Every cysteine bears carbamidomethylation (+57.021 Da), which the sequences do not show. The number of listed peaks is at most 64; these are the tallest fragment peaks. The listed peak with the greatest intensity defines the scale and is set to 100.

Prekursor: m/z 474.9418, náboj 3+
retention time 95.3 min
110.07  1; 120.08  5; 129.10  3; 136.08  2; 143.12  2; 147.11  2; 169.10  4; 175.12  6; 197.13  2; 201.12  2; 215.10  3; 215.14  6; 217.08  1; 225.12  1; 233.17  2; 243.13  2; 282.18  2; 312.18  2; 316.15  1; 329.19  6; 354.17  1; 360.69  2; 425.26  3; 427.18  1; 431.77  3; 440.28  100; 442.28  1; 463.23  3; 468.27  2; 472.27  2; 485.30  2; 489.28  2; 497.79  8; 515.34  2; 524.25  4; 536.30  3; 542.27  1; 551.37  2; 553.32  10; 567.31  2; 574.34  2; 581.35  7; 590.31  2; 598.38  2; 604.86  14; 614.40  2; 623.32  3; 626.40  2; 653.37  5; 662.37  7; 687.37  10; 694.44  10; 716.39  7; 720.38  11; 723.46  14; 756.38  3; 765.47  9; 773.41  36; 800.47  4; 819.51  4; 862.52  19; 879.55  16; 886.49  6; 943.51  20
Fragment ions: 169.10 = internal PA, 175.12 = y1, 197.13 = internal TL-H2O, 215.10 = b2, 215.14 = internal TL, 217.08 = internal DT, 282.18 = internal PAL, 316.15 = b3, 329.19 = y3, 431.77 = y8-NH3++, 440.28 = y8++, 468.27 = y4-NH3, 485.30 = y4, 489.28 = y9-NH3++, 497.79 = y9++, 551.37 = internal PALLR, 581.35 = y5-NH3, 598.38 = y5, 604.86 = y11++, 653.37 = y12-H2O++, 662.37 = y12++, 694.44 = y6-NH3, 765.47 = y7-NH3, 862.52 = y8-NH3, 879.55 = y8
Proposed peptide: VDTLDPALLRPGR
P(correct): 99%
Modifications: none
Molecular formula: C62H107N19O19
Monoisotopic mass: 1421.7991 Da
Precursor error: +3.2 ppm
Matched intensity: 56%
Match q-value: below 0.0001
Measured neutral mass: 1421.804 Da
Residues whose order the peaks leave open: P6-L8, P11-G12

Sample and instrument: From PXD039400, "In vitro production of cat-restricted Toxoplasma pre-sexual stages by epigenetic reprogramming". Species listed for the study: Homo sapiens and Toxoplasma gondii RH. Conditions of this sample: strain: RH AP2XII-1 mAID / AP2XI-2 mAID; material: infected human foreskin fibroblast cells; genotype: AP2XII-1 and AP2XI-2 conditional double knockdown (auxin-inducible degron); treatment: indole-3-acetic acid (AP2 depletion); time: 48 h; medium: DMEM with 10% fetal bovine serum. The proteins underwent trypsin digestion. For these measurements the instrument was Q Exactive HF.